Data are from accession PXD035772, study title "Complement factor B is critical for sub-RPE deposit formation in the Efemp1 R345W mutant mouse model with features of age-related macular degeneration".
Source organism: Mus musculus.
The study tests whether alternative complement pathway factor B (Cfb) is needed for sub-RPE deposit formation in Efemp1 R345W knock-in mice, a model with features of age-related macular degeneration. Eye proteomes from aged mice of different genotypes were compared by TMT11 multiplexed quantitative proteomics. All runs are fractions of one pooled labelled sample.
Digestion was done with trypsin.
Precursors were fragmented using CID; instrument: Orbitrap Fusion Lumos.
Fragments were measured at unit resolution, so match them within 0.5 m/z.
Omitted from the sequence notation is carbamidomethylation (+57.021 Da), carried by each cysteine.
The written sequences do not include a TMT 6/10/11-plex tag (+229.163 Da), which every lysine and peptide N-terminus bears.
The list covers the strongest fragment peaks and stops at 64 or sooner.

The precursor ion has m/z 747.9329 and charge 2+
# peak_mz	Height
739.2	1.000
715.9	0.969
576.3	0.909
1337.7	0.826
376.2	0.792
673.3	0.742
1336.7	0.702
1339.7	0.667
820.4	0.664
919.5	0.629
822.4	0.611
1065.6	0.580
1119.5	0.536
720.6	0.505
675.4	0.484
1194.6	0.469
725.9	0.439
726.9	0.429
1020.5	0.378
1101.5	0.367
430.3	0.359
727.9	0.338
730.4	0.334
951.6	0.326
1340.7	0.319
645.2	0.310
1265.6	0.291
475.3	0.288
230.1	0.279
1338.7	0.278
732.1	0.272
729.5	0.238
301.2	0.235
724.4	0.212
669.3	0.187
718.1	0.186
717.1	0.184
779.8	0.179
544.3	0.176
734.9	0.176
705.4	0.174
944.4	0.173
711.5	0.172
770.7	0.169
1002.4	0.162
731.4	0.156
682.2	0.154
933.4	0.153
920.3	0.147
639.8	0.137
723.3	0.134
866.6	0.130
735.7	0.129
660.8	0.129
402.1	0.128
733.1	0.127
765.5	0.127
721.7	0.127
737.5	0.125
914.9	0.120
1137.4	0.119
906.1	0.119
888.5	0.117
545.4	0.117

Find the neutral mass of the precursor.
Mass (neutral) 1493.851 Da, computed as (m/z − 1.00728) × 2.

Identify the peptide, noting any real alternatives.
AENEFVTVK
P(correct): 99%

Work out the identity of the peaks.
376.2 is y1; 475.3 is y2; 576.3 is y3; 675.4 is y4; 822.4 is y5; 951.6 is y6; 1065.6 is y7; 1194.6 is y8; 301.2 is b1; 430.3 is b2; 544.3 is b3; 673.3 is b4; 820.4 is b5; 919.5 is b6; 1020.5 is b7; 1119.5 is b8; 402.1 is a2; 739.2 is prec-H2O(2+); 920.3 is b6 isotope

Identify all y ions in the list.
y1, y2, y3, y4, y5, y6, y7 and y8.

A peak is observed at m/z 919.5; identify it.
The ion b6 gives the peak at m/z 919.5; it corresponds to the first 6 residues (AENEFV), charge 1+.

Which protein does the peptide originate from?
Keratin, type II cytoskeletal 6B (Krt6b, Q9Z331), residues 260 to 268 (shared; other genes: 1).

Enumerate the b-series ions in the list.
b1, b2, b3, b4, b5, b6, b7 and b8.